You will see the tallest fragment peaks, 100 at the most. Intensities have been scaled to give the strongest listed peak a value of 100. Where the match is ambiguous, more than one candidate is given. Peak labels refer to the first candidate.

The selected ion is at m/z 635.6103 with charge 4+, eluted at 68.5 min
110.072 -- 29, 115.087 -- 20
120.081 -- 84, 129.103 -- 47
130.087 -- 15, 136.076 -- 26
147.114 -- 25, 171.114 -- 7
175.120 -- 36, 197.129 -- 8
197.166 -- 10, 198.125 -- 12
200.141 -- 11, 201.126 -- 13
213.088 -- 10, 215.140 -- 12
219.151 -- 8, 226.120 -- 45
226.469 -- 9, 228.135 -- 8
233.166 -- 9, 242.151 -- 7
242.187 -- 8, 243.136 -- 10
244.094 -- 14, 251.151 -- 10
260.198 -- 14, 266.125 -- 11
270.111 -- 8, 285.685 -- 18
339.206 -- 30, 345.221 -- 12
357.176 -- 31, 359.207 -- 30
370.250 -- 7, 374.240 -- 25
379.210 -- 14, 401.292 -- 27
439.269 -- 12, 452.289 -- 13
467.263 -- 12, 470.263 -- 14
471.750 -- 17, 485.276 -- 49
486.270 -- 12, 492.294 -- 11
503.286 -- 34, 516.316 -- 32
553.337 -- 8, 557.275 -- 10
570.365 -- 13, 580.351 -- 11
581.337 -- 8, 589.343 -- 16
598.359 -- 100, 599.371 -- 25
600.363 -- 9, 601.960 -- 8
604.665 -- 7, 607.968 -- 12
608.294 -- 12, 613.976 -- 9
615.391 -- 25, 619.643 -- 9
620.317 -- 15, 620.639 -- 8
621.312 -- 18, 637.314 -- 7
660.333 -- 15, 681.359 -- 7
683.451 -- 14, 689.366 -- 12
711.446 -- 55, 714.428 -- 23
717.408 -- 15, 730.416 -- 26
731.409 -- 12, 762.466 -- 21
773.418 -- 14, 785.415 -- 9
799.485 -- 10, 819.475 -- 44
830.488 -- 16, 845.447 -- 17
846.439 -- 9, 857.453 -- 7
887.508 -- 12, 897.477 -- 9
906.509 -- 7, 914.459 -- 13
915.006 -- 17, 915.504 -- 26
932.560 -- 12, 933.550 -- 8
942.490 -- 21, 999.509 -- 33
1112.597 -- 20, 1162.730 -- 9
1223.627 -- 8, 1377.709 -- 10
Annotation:
ion	m/z
y1 +K	147.11
y2 +L	260.20
y3 +N	374.24
y4 +E	503.29
y6 +NL	730.42
y7 +D	845.45
y8 +P	942.49
y8(2+)	471.75
y9 +G	999.51
y10 +L	1112.60
y12 +HQ	1377.71
y12(2+)	689.37
y16(2+)	915.01
b2 +KL	242.19
b3 +Q	370.25
b4 +D	485.28
b4(2+)	243.14
b5 +I	598.36
b6 +L	711.45
b10	1162.73
b12(2+) +HQ	714.43
b14(2+) +LG	799.49
y1-H2O	129.10
y1-NH3	130.09
y11-NH3	1223.63
b4-H2O	467.26
b5-H2O	580.35
b5-NH3	581.34
b9-H2O(2+)	516.32
b13-NH3(2+)	762.47
a5	570.37
a6	683.45
int(GPD)	270.11
int(LPQ)	339.21
int(IHQ)	379.21
int(ILPQ)	452.29
int(LQDI)	470.26
int(QIIH)	492.29
int(PQIIHQ)	717.41
immonium H	110.07
y16(2+) isotope	915.50
Proposed peptides:
1) KLQDILPQIIHQLGPDNLENLK, 0.99
Mass error: -1.9 ppm; Measured neutral mass: 2538.412 Da

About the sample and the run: Proteolysis was carried out with trypsin. Tandem mass spectra were obtained by HCD.